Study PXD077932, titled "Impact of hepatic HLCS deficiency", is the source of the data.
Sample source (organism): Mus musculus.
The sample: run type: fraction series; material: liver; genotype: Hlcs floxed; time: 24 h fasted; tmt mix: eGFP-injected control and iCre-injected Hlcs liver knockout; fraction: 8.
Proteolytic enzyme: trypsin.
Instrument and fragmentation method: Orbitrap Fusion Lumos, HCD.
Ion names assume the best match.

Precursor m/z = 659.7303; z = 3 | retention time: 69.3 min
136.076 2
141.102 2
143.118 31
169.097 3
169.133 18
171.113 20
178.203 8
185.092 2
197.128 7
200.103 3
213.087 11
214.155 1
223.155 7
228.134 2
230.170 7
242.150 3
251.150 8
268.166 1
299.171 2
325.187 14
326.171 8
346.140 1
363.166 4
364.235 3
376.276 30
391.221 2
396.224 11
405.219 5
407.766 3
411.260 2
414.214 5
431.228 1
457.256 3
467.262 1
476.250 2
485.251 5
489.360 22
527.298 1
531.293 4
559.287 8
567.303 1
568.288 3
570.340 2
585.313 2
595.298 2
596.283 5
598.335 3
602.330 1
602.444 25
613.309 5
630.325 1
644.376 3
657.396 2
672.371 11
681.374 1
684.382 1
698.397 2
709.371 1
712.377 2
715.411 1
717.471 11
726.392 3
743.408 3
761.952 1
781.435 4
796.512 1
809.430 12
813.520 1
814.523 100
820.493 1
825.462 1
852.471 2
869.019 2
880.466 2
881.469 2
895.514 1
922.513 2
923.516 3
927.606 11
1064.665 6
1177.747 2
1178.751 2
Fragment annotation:
* 136.076 = Imm-Y
* 141.102 = int. AP-28
* 143.118 = a2
* 169.097 = int. AP
* 169.133 = int. PV-28
* 171.113 = b2
* 185.092 = int. PD-28
* 197.128 = int. PV
* 200.103 = int. QA
* 213.087 = int. PD
* 214.155 = a3
* 223.155 = int. LH-28
* 228.134 = int. VQ
* 230.170 = intact tag
* 242.150 = b3
* 251.150 = int. LH
* 268.166 = int. APV
* 299.171 = int. VQA
* 325.187 = int. PVQ
* 326.171 = int. IPD
* 363.166 = int. QAY
* 364.235 = int. LHI
* 376.276 = y1
* 396.224 = int. APVQ
* 407.766 = y5^2+
* 414.214 = int. YLH
* 476.250 = int. QAYL
* 485.251 = int. AYLH
* 489.360 = y2
* 527.298 = int. YLHI
* 559.287 = int. PVQAY
* 602.444 = y3
* 672.371 = int. PVQAYL
* 717.471 = y4
* 761.952 = y11-17^2+
* 796.512 = y5-18
* 814.523 = y5
* 927.606 = y6
* 1064.665 = y7
* 1177.747 = y8
* 1178.751 = y8 isotope
Call: GLAPVQAYLHIPDIIK(tmt) (prob. 99%)
Modified residues: a TMT 6/10/11-plex tag on K16
Chemical formula: C91[13C]4H154N21[15N]O23
Residues the ladder does not order: G1-L2, P4-Y8